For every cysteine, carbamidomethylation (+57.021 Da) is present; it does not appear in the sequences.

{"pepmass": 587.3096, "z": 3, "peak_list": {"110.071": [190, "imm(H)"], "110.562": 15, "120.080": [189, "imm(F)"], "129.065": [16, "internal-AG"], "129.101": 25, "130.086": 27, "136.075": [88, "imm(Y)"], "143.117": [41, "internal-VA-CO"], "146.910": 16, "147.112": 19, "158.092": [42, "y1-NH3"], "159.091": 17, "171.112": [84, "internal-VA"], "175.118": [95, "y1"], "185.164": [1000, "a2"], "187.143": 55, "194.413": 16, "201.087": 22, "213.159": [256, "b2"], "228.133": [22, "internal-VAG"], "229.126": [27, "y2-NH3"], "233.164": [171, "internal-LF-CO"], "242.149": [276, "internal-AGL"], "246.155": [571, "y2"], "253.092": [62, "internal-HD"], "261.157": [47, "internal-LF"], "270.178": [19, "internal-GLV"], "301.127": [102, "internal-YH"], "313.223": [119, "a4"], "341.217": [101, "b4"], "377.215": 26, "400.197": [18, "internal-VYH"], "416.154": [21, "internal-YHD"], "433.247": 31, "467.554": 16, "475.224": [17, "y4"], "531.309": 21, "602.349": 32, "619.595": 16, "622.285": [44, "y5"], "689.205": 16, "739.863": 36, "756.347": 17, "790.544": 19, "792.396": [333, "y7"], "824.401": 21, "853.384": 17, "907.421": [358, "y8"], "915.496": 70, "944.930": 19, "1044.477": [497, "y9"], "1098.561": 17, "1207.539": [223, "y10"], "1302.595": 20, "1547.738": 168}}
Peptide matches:
1. LVAGLVYHDGLFNDAR | 99%
PTMs: none; Molecular formula: C80H122N22O23; Intensity explained: 87%; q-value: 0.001; Termini: one end was not made by the enzyme

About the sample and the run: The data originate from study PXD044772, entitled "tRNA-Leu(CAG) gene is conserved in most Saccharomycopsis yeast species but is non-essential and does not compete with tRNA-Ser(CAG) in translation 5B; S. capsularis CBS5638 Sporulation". The sample under study is from Saccharomycopsis capsularis. Proteins were digested with trypsin. Measurements were performed with Q Exactive as the instrument. Where isotope peaks gave a fragment's charge, it was converted to its singly charged m/z.